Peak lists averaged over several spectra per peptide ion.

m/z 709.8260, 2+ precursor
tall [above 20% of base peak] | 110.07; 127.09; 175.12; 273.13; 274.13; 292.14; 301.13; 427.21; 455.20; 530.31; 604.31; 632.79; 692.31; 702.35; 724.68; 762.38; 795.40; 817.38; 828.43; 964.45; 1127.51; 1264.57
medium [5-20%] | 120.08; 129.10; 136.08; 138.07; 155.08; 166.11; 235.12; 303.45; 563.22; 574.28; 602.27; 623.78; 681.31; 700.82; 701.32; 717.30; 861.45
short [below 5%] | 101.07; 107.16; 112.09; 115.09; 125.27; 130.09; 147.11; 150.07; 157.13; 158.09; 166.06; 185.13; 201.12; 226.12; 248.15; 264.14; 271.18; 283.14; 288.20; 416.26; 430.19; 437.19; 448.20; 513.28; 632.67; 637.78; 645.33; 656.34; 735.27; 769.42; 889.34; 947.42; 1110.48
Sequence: GPHYFDGDNQLR (very high, 99%)
PTMs: none; Explained intensity: 69%; Residues whose order the peaks leave open: none
Peak assignments:
101.07: imm Q
110.07: imm H
112.09: imm R-NH3
120.08: imm F
127.09: a2
136.08: imm Y
155.08: b2
158.09: y1-NH3
175.12: y1
235.12: internal PH
264.14: a3
271.18: y2-NH3
273.13: internal HY-CO
274.13: b3-H2O
288.20: y2
292.14: b3
301.13: internal HY
416.26: y3
427.21: a4
437.19: b4-H2O
448.20: internal HYF
455.20: b4
513.28: y4-NH3
530.31: y4
563.22: internal HYFD
574.28: a5
602.27: b5
623.78: y10-H2O²⁺
632.79: y10²⁺
645.33: y5
681.31: y11²⁺
700.82: parent-H2O²⁺
701.32: parent-NH3²⁺
702.35: y6
717.30: b6
817.38: y7
889.34: b8
947.42: y8-NH3
964.45: y8
1110.48: y9-NH3
1127.51: y9
1264.57: y10

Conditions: The analysed material came from Escherichia coli. Fragmentation = HCD.